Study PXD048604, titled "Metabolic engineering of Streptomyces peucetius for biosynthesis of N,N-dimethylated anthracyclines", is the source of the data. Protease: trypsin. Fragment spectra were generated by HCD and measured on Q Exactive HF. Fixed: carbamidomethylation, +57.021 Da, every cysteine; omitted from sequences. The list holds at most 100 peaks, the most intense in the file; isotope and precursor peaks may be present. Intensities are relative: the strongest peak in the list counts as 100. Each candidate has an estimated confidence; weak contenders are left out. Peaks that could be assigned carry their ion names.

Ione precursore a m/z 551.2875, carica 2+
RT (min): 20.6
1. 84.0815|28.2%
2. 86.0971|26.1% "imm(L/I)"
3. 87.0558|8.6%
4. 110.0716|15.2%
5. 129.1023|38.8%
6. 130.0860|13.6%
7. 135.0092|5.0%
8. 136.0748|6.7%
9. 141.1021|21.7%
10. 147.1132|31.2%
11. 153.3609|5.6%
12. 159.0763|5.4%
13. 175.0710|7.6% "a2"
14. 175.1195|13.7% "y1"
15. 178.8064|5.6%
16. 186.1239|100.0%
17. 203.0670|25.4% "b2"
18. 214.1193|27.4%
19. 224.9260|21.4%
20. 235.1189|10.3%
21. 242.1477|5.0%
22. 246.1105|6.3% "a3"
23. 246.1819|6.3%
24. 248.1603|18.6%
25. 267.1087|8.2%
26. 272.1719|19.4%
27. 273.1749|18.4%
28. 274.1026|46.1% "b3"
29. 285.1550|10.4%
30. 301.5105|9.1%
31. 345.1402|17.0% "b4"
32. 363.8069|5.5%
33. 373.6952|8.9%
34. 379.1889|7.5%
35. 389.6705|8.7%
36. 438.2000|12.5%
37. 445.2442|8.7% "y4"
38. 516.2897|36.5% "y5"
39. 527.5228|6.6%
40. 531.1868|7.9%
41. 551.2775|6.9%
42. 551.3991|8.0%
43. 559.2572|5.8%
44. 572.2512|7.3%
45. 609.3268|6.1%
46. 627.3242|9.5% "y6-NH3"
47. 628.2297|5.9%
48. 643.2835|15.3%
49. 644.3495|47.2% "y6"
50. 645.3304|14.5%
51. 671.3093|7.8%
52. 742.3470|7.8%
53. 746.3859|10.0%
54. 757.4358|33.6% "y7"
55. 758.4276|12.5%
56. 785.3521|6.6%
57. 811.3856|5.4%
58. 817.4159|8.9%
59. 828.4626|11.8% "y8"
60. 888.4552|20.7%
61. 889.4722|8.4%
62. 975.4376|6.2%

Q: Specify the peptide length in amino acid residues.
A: Its length is 11 residues.

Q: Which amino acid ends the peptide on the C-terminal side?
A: That is arginine (R).

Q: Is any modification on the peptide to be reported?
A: No, none.

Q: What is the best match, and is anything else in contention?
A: SDAALQAQAAR
Est. probability: 0.99

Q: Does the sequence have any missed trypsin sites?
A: Count: 0.